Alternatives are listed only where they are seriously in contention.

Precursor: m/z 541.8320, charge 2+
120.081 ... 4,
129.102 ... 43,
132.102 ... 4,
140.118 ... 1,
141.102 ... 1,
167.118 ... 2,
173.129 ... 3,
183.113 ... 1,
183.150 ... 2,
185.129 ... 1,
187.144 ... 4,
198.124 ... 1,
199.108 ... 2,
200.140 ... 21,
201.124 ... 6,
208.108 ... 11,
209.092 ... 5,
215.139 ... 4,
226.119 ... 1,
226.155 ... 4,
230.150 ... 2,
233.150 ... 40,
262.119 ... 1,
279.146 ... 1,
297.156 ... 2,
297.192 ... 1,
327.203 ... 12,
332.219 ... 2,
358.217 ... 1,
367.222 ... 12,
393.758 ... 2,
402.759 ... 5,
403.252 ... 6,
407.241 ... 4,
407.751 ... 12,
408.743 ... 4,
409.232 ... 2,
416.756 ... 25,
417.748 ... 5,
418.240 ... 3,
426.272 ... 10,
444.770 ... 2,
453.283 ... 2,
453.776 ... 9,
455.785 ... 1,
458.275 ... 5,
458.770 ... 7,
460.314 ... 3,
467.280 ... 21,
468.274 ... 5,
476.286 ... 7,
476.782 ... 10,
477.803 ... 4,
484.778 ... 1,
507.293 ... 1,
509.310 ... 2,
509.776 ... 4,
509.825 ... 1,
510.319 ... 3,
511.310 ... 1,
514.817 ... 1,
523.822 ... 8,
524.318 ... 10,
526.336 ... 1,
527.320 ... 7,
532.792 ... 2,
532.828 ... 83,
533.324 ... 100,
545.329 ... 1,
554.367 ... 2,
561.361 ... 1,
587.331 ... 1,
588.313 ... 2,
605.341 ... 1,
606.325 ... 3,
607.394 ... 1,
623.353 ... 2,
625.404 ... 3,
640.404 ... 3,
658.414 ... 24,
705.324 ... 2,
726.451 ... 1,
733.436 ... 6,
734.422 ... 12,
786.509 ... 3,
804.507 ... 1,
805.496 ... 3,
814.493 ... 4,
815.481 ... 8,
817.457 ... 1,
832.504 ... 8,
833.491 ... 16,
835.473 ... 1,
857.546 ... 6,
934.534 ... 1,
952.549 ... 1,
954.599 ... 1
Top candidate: QPAKPTKVTL
Conf.: confident, 99%
Mods: none
Error: -0.1 ppm
Cleavages seen: 9 of 9
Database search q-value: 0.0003
Protein match: Tight junction protein 1 (TJP1, Q07157)
Position in protein: 180-189
Organism: Homo sapiens
Observed mass: 1081.649 Da
Assigned peaks: 132.102 = y1, 173.129 = internal VT-28, 183.113 = internal VT-18, 198.124 = a2, 199.108 = internal PT, 200.140 = internal AK, 201.124 = internal VT, 208.108 = b2-18, 209.092 = b2-17, 215.139 = y2-18, 226.119 = b2, 226.155 = internal KP, 230.150 = internal TK, 233.150 = y2, 279.146 = b3-18, 297.156 = b3, 297.192 = internal PAK, 327.203 = internal KPT, 332.219 = y3, 367.222 = b7-18^2, 393.758 = y7^2, 407.241 = b4-18, 416.756 = b8-18^2, 426.272 = internal PTKV, 460.314 = y4, 467.280 = b9-18^2, 476.286 = b9^2, 477.803 = y9^2, 527.320 = internal PTKVT, 532.828 = parent-18^2, 533.324 = parent-17^2, 561.361 = y5, 605.341 = b6-18, 606.325 = b6-17, 623.353 = b6, 640.404 = y6-18, 658.414 = y6, 733.436 = b7-18, 734.422 = b7-17, 786.509 = y7, 832.504 = b8-18, 833.491 = b8-17, 857.546 = y8, 934.534 = b9-17, 954.599 = y9

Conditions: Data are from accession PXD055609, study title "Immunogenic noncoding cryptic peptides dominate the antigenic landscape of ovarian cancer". The sample was prepared from Homo sapiens. Recorded for this sample: clinical group: metastatic ovarian cancer; extract: HLA class I immunopeptidome. Prep note: protease digestion skipped. Setup: Orbitrap Eclipse, HCD.